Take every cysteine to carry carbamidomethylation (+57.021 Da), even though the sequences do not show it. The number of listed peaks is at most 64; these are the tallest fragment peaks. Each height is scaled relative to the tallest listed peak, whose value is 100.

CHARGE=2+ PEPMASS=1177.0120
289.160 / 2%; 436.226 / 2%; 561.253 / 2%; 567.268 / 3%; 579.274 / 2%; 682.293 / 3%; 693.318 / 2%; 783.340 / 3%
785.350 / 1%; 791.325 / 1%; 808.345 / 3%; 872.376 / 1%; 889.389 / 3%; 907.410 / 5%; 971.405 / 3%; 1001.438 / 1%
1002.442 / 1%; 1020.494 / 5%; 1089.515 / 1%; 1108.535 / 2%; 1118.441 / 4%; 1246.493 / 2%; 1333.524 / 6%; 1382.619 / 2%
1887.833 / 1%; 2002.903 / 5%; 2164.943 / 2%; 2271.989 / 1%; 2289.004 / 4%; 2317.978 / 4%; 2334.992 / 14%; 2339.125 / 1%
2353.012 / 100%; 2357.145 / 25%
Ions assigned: 289.160: y3 +GGR, 436.226: y4 +F, 567.268: y5 +M, 682.293: y6 +D, 783.340: y7 +T, 971.405: y9 +GM, 1118.441: y10 +M[Oxidation], 1246.493: y11 +Q, 1333.524: y12 +S, 1887.833: y17, 1001.438: y18 2+ +N, 2164.943: y19 +Y, 579.274: b5, 693.318: b6 +N, 808.345: b7 +D, 907.410: b8 +V, 1020.494: b9 +L, 1382.619: b12 +SQM[Oxidation], 791.325: b7-NH3, 1089.515: b10-H2O, 2353.012: p
Best match: TSYNLNDVLSQM[Oxidation]GMTDMFGGR
Chance of being right: 98%
Modifications: oxidation on M12; Elemental formula: C97H153N27O35S3; Theoretical neutral mass: 2352.0185 Da; Intensity explained: 70%; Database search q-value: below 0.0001; Observed mass: 2352.009 Da; Residues the ladder does not order: T1-S2, G13-M14, G19-R21

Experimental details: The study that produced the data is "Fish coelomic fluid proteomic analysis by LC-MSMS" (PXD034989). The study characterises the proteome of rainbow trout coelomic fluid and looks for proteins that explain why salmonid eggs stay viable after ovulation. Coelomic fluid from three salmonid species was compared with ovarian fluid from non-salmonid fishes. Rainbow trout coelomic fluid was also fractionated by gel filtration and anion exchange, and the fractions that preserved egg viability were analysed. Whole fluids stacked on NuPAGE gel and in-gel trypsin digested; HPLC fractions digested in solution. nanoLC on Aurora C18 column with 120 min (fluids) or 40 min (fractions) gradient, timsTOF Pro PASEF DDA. The digest was prepared with trypsin. What were the spectra measured on? timsTOF Pro.